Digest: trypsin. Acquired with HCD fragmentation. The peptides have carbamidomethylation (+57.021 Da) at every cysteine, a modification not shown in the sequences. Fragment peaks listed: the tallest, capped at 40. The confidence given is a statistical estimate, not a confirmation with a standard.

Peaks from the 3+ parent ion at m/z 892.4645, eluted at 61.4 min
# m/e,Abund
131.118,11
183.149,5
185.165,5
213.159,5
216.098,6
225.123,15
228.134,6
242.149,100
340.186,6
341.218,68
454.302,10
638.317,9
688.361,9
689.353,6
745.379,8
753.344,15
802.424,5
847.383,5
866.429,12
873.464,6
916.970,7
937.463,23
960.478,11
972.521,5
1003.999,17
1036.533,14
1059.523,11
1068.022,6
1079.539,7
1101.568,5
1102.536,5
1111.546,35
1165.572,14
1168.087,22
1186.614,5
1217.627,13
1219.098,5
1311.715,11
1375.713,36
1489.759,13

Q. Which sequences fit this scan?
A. IQVISQSSTELNPIEVAIDEM[Oxidation]SKK
Confidence: 99%
Lower-ranked matches: nothing close

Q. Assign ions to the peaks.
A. 185.17 is int(VI-CO), 213.16 is int(VI), 216.10 is int(SQ), 225.12 is b2-NH3, 228.13 is int(QV), 242.15 is b2, 340.19 is int(PIE), 341.22 is b3, 454.30 is b4, 638.32 is y5, 688.36 is y12++, 745.38 is y13++, 753.34 is y6, 802.42 is y7-CH4SO, 866.43 is y7, 873.46 is y8-CH4SO, 916.97 is y16++, 937.46 is y8, 960.48 is y17++, 1004.00 is y18++, 1036.53 is y9, 1059.52 is y19-NH3++, 1068.02 is y19++, 1079.54 is y20-CH4SO++, 1102.54 is y20-H2O++, 1111.55 is y20++, 1165.57 is y10, 1168.09 is y21++, 1217.63 is y22++, 1311.72 is y12-CH4SO, 1375.71 is y12, 1489.76 is y13

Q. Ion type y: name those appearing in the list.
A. y5, y6, y7, y8, y9, y10, y12, y13, y16, y17, y18, y19, y20, y21 and y22.

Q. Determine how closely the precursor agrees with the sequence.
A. The computed m/z is 892.4651; the error is therefore -0.7 ppm.

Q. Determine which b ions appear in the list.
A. b2, b3 and b4.